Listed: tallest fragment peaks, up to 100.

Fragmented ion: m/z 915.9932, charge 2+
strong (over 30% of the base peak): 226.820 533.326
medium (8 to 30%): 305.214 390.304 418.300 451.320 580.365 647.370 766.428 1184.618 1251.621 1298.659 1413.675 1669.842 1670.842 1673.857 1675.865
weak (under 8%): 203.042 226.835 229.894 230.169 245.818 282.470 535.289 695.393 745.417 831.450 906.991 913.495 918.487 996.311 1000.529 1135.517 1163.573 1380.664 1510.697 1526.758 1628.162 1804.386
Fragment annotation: 451.320 is y1 +K[TMTpro], 580.365 is y2 +E, 695.393 is y3 +D, 766.428 is y4 +A, 913.495 is y5 +F, 1000.529 is y6 +S, 1184.618 is y8 +PS, 1298.659 is y9 +N, 1413.675 is y10 +D, 418.300 is b1 +[TMTpro]-I, 533.326 is b2 +D, 647.370 is b3 +N, 831.450 is b5 +PS, 918.487 is b6 +S, 1251.621 is b9 +FAD, 1380.664 is b10 +E, 390.304 is a1, 906.991 is precursor-H2O(2+), 305.214 is intact tag
First choice: [TMTpro]-IDNPSSFADEK[TMTpro]
Match probability: 0.99
Alternative assignments: none close
Molecular formula: C68[13C]14H129N15[15N]4O27 | Mass error: +3.4 ppm | Explained intensity: 49% | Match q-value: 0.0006 | Measured neutral mass: 1829.972 Da | Residues whose order the peaks leave open: P4-S5

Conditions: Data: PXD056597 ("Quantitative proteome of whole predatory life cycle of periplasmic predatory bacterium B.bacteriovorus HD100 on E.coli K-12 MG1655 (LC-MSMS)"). organism=Bdellovibrio bacteriovorus HD100. Enzyme used for proteolysis: trypsin. Measurements were performed with Orbitrap Fusion Lumos as the instrument.